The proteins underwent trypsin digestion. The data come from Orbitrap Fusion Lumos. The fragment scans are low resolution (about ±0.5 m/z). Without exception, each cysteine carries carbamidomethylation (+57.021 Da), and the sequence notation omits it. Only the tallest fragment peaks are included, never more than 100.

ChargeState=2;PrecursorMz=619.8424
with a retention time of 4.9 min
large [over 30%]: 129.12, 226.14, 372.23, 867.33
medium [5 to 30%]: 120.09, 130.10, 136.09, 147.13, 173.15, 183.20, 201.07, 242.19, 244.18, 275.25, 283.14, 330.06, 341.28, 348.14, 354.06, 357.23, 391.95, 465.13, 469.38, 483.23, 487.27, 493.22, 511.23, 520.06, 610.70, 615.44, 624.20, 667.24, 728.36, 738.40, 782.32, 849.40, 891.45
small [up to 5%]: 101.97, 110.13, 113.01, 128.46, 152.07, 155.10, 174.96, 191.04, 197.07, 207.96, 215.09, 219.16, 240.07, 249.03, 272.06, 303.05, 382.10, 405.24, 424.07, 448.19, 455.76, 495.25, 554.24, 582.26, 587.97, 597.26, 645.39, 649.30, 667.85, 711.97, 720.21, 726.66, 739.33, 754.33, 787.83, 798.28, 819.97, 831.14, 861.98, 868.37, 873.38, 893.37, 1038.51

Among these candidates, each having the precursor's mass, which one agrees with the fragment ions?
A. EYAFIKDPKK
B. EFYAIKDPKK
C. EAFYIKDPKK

Choice C (EAFYIKDPKK). In terms of matched b and y ions, the counts are 10 for A, 10 for B and 15 for C.

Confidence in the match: confident, 99%
Fragment assignments: 120.09 = Imm-F; 129.12 = y1-H2O; 136.09 = Imm-Y; 147.13 = y1; 173.15 = a2; 183.20 = b2-H2O; 201.07 = b2; 275.25 = y2; 330.06 = b3-H2O; 348.14 = b3; 372.23 = y3; 469.38 = y4-H2O; 483.23 = a4; 487.27 = y4; 493.22 = b4-H2O; 511.23 = b4; 520.06 = y8(2+); 597.26 = y5-H2O; 610.70 = prec-H2O(2+); 615.44 = y5; 624.20 = b5; 728.36 = y6; 849.40 = b7-H2O; 867.33 = b7; 868.37 = b7 isotope; 891.45 = y7; 1038.51 = y8